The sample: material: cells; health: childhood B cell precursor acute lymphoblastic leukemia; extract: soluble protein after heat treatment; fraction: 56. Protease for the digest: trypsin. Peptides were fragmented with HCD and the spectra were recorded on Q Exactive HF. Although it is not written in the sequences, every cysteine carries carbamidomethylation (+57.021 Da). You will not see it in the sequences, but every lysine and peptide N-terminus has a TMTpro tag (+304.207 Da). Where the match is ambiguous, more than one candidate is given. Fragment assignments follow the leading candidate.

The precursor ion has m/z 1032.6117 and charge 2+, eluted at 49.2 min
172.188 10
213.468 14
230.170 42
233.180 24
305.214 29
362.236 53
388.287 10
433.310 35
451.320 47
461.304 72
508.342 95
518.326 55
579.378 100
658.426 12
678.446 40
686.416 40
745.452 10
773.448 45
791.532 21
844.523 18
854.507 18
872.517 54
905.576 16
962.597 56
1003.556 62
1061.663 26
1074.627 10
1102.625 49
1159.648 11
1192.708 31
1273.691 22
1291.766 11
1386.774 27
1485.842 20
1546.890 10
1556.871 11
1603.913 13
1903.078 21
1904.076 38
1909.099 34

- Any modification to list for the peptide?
  No, nothing to report.

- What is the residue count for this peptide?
  Residue count: 16.

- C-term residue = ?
  K (lysine).

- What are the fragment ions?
  451.320 -> y1 | 508.342 -> y2 | 579.378 -> y3 | 678.446 -> y4 | 791.532 -> y5 | 905.576 -> y6 | 962.597 -> y7 | 1061.663 -> y8 | 1192.708 -> y9 | 1291.766 -> y10 | 1546.890 -> y13 | 1603.913 -> y14 | 362.236 -> b1 | 461.304 -> b2 | 518.326 -> b3 | 686.416 -> b5 | 773.448 -> b6 | 872.517 -> b7 | 1003.556 -> b8 | 1102.625 -> b9 | 1159.648 -> b10 | 1273.691 -> b11 | 1386.774 -> b12 | 1485.842 -> b13 | 1556.871 -> b14 | 854.507 -> b7-H2O | 433.310 -> a2 | 745.452 -> a6 | 844.523 -> a7 | 1074.627 -> a9 | 305.214 -> intact tag

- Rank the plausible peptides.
  GVGPASVMVGNLVAGK
Confidence: almost certain

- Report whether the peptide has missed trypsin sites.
  Zero.